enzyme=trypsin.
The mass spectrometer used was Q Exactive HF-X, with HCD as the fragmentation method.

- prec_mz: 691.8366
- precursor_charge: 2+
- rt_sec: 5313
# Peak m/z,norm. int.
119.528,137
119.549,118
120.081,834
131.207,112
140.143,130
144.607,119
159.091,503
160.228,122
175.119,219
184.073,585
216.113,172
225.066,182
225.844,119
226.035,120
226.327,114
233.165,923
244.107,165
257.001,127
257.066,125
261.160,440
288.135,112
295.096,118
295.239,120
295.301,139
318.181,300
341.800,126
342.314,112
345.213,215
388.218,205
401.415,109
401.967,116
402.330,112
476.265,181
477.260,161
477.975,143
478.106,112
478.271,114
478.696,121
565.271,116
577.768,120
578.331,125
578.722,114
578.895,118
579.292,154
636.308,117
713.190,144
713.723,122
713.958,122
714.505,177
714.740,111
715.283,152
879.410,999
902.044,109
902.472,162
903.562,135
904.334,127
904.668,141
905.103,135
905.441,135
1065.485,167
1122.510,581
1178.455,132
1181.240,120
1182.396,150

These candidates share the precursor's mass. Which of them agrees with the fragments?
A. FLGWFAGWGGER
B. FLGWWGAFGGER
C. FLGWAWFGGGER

FLGWWGAFGGER, candidate B. Matched b and y ions: 6 for A, 8 for B and 6 for C.

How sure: 99%
Peak identities: 879.410: y8; 233.165: a2; 120.081: immonium F; 1122.510: y10; 159.091: immonium W; 261.160: b2; 318.181: b3; 175.119: y1; 216.113: int. GW-CO; 1065.485: y9; 244.107: int. GW; 636.308: y6; 565.271: y5